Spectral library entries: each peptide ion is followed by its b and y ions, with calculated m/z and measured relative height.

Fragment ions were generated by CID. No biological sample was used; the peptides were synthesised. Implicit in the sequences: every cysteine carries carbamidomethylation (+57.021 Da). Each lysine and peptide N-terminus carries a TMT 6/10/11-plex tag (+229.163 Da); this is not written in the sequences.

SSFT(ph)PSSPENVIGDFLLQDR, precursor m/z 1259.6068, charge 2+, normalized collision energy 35
404.234: 30 <b2>
418.204: 20 <y3>
531.289: 40 <y4>
551.303: 60 <b3>
588.325: 10 <y10²⁺>
644.373: 20 <y5>
645.346: 10 <y11²⁺>
732.317: 50 <b4>
758.394: 10 <y13²⁺>
791.441: 440 <y6>
845.426: 10 <y15²⁺>
893.952: 30 <y16²⁺>
906.468: 50 <y7>
916.401: 30 <b6>
963.489: 170 <y8>
984.459: 20 <y17²⁺>
1003.434: 40 <b7>
1057.993: 30 <y18²⁺>
1076.573: 90 <y9>
1100.486: 30 <b8>
1101.509: 20 <y19²⁺>
1175.642: 70 <y10>
1229.529: 90 <b9>
1289.685: 110 <y11>
1343.572: 10 <b10>
1418.727: 30 <y12>
1442.640: 30 <b11>
1515.780: 320 <y13>
1555.724: 60 <b12>
1602.812: 160 <y14>
1612.746: 60 <b13>
1689.844: 20 <y15>
1727.773: 90 <b14>
1786.897: 999 <y16>
1987.925: 10 <b16>

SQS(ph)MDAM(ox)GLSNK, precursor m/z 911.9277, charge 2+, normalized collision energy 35
317.202: 100 <b1>
376.276: 190 <y1>
445.261: 130 <b2>
490.319: 130 <y2>
577.351: 320 <y3>
612.259: 20 <b3>
690.435: 90 <y4>
743.300: 30 <b4>
747.456: 390 <y5>
753.830: 20 <y11²⁺>
858.327: 799 <b5>
894.492: 310 <y6>
929.364: 130 <b6>
965.529: 999 <y7>
1076.399: 130 <b7>
1080.556: 190 <y8>
1133.421: 30 <b8>
1211.596: 350 <y9>
1246.505: 130 <b9>
1333.537: 10 <b10>
1378.594: 40 <y10>
1447.580: 50 <b11>
1506.653: 20 <y11>

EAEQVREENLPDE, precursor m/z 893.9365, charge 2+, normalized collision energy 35
359.213: 50 <b1>
360.140: 80 <y3>
430.250: 30 <b2>
471.764: 20 <b6²⁺>
473.224: 10 <y4>
536.285: 30 <b7²⁺>
559.292: 100 <b3>
587.267: 50 <y5>
600.807: 120 <b8²⁺>
657.828: 390 <b9²⁺>
687.351: 80 <b4>
714.834: 360 <y12²⁺>
762.896: 100 <b11²⁺>
786.419: 60 <b5>
820.410: 999 <b12²⁺>
845.352: 30 <y7>
942.521: 20 <b6>
1001.453: 40 <y8>
1071.563: 20 <b7>
1100.522: 20 <y9>
1200.606: 30 <b8>
1228.580: 40 <y10>
1314.649: 50 <b9>
1357.623: 20 <y11>
1427.733: 120 <b10>
1428.660: 110 <y12>

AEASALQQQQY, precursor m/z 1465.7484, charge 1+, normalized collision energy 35
430.250: 80 <b2>
501.287: 100 <b3>
588.319: 240 <b4>
659.356: 440 <b5>
772.440: 579 <b6>
807.400: 10 <y6>
900.499: 719 <b7>
965.469: 30 <y8>
1028.557: 649 <b8>
1036.506: 30 <y9>
1156.616: 739 <b9>
1165.548: 30 <y10>
1284.675: 999 <b10>